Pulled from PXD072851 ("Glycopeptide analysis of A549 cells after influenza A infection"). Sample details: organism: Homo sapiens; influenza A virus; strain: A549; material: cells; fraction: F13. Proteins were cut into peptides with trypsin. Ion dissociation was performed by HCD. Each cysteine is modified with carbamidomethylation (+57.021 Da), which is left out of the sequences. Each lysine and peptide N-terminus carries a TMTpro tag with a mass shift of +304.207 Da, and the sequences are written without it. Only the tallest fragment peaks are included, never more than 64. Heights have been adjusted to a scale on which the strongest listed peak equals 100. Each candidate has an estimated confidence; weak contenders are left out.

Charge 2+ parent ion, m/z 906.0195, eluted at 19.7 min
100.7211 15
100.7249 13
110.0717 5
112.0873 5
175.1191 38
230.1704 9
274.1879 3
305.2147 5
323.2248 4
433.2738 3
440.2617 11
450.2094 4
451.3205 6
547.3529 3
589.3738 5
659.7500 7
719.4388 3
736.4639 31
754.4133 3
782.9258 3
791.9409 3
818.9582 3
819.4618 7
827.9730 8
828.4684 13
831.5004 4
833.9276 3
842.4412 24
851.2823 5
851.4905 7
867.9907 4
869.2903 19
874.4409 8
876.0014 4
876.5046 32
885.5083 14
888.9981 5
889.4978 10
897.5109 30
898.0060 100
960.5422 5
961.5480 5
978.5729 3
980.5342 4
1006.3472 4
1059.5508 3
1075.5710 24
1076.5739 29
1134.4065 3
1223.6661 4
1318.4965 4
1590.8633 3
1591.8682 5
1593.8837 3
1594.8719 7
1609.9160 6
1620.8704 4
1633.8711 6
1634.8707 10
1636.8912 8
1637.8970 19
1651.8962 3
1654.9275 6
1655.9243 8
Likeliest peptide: QRLEEDKER
Reliability: confident
Close rivals: none found
Molecular formula: C64[13C]14H133N19[15N]4O25; Calculated monoisotopic mass: 1810.0194 Da; Mass error: +2.8 ppm; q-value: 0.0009; Organism: Homo sapiens; Precursor neutral mass: 1810.024 Da
Peak assignments:
y_1: 175.12
y_3: 736.46
precursor-NH3++: 897.51
b_6 isotope: 1076.57
b_6: 1075.57
y_4: 851.49
imm. R-NH3: 112.09
b_2: 589.37
b_5 isotope: 961.55
intact tag: 305.21
b_5: 960.54
y_5: 980.53
b_4: 831.50
y_3-NH3: 719.44
b_1: 433.27
b_8++: 818.96